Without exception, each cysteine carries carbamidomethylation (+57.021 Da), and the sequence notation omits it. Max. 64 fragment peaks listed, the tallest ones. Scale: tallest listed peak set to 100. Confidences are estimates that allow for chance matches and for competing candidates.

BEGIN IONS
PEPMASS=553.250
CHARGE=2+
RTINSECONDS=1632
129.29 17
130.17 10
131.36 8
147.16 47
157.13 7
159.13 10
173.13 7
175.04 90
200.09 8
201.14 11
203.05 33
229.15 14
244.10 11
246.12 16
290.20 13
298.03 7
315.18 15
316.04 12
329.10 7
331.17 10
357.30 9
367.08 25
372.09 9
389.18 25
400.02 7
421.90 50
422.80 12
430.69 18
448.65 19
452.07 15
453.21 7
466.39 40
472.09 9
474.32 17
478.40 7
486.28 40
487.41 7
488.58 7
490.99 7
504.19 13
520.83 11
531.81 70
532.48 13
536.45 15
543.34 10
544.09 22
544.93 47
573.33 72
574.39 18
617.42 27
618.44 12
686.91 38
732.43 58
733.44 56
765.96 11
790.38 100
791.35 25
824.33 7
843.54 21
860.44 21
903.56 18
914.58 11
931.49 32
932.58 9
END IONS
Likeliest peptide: SDLGCSPVDR
Est. probability: 0.99
Other candidates: none
Chemical formula: C43H72N14O18S
Calculated monoisotopic mass: 1104.4870 Da
Bonds covered: 7 of 9
Stretches of unproven order: S1-D2, G4-C5
Annotation: y7 at 790.38, y1 or a2 at 175.04, y5 at 573.33, y4 at 486.28, b2 at 203.05, b9 at 931.49, y7 isotope at 791.35, y3 at 389.18, precursor-H2O++ at 544.09, y8 at 903.56, y5 isotope at 574.39, y2 at 290.20, b9 isotope at 932.58, b3-H2O at 298.03, y1-H2O at 157.13, y4 isotope at 487.41

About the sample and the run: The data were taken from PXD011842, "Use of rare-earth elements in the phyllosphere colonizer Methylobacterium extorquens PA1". The material is from Methylorubrum extorquens PA1. The sample: strain: PA1; material: bacterial cells; setting: in planta (Arabidopsis thaliana phyllosphere). Digestion enzyme: trypsin. Fragment spectra were generated by HCD and measured on Orbitrap Fusion. Low-resolution MS/MS; allow 0.5 m/z on fragment masses.